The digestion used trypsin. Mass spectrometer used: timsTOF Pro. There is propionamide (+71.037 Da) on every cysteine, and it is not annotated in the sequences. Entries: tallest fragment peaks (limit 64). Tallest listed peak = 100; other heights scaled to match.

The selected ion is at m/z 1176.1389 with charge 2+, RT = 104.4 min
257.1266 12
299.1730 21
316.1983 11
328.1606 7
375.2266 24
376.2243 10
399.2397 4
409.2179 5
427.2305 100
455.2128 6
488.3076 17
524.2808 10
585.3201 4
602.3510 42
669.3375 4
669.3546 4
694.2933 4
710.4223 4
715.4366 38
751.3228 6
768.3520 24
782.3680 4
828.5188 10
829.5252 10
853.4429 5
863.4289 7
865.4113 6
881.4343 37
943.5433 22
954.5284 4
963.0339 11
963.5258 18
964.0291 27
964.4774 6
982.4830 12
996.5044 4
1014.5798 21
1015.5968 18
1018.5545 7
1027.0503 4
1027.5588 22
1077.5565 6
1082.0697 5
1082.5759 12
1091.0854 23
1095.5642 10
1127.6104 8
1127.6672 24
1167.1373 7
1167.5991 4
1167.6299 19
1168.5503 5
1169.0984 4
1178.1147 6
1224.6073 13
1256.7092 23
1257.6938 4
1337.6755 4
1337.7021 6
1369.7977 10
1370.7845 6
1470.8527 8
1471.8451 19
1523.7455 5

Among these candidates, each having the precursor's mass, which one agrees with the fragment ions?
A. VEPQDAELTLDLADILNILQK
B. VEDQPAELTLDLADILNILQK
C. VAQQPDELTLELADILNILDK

C

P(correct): 0.99
Annotation: 375.2266: y3, 488.3076: y4, 602.3510: y5, 715.4366: y6, 828.5188: y7, 943.5433: y8, 1014.5798: y9, 1127.6672: y10, 1256.7092: y11, 1369.7977: y12, 1470.8527: y13, 963.0339: y17^2+, 1027.0503: y18^2+, 1091.0854: y19^2+, 299.1730: b3, 427.2305: b4, 524.2808: b5, 768.3520: b7, 881.4343: b8, 982.4830: b9, 1095.5642: b10, 1224.6073: b11, 1337.7021: b12, 1523.7455: b14, 585.3201: y5-NH3, 954.5284: y17-NH3^2+, 1018.5545: y18-NH3^2+, 1082.0697: y19-H2O^2+, 1082.5759: y19-NH3^2+, 409.2179: b4-H2O, 751.3228: b7-NH3, 863.4289: b8-H2O, 964.4774: b9-H2O, 1077.5565: b10-H2O, 853.4429: a8, 1167.1373: parent-H2O^2+, 1167.6299: parent-NH3^2+, 257.1266: QQ internal, 328.1606: AQQ internal, 455.2128: PDEL internal, 829.5252: y7 isotope